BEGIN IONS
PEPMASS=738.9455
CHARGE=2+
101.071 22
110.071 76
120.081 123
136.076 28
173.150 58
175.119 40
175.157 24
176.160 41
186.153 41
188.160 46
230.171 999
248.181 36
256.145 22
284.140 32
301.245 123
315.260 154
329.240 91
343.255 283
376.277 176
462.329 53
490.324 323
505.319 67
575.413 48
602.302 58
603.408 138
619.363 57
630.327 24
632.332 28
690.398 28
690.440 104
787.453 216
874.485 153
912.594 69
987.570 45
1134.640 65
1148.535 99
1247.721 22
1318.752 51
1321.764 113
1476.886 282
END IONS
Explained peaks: 376.277 y1 +K(tmt), 505.319 y2 +E, 619.363 y3 +N, 690.398 y4 +A, 787.453 y5 +P, 874.485 y6 +S, 987.570 y7 +I, 1134.640 y8 +F, 343.255 b1 +(tmt)-L, 490.324 b2 +F, 603.408 b3 +I, 690.440 b4 +S, 315.260 a1, 462.329 a2, 575.413 a3, 1476.886 p, 120.081 imm F, 230.171 cleaved tag
Best match: (tmt)-LFISPANEK(tmt)
Confidence in the match: 99%
Close rivals: nothing close
Modifications: a TMT 6/10/11-plex tag on the N-terminus and a TMT 6/10/11-plex tag on K9 | Elemental formula: C63[13C]8H115N13[15N]2O18 | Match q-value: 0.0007 | Source protein: Coiled-coil domain-containing protein 174 (CCDC174, Q6PII3) | Order not shown by the fragments: none

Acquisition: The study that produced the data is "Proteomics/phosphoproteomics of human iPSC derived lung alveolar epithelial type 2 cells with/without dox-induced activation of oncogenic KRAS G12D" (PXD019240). The sample material stems from Homo sapiens. Proteolysis: trypsin. Acquired on Q Exactive HF-X. Fragments with a clear isotope pattern were recalculated as singly charged ions.